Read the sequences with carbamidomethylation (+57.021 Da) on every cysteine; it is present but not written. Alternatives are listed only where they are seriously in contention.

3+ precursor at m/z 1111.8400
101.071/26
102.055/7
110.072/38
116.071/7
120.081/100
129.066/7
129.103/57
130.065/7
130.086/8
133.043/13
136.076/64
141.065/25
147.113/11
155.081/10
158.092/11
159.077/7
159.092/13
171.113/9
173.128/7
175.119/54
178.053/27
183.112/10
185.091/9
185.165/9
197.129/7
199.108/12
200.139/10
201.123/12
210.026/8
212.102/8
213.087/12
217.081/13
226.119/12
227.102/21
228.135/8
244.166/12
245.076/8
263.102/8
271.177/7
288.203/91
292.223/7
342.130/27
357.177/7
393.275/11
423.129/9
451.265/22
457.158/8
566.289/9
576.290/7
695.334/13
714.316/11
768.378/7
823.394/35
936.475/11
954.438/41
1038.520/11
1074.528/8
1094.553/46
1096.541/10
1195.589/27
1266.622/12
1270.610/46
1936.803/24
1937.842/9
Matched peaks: 175.119 y1; 288.203 y2; 451.265 y3; 566.289 y4; 695.334 y5; 823.394 y6; 936.475 y7; 1094.553 y9; 1195.589 y10; 1266.622 y11; 159.077 b2; 1937.842 b17; 158.092 y1-NH3; 271.177 y2-NH3; 141.065 b2-H2O; 185.091 internal DP-CO; 199.108 internal PE-CO; 213.087 internal DP; 217.081 internal TD; 227.102 internal PE; 245.076 internal ED; 263.102 internal FD; 342.130 internal DPE; 423.129 internal CFD; 457.158 internal DPED; 101.071 imm(Q); 102.055 imm(E); 120.081 imm(F); 133.043 imm(C(cam)); 136.076 imm(Y)
Hits:
- GTDPEDVIRNAFACFDEEATGTIQEDYLR isolated at M+1: 90%
Measured neutral mass: 3332.498 Da (M+1 peak)

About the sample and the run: Species: Homo sapiens. Experimental condition: material: peripheral blood mononuclear cells; treatment: inflammatory stimulation; extract: cytoplasmic protein fraction; method: Q Exactive, shotgun LC-MS/MS. The experiment used HCD for fragmentation.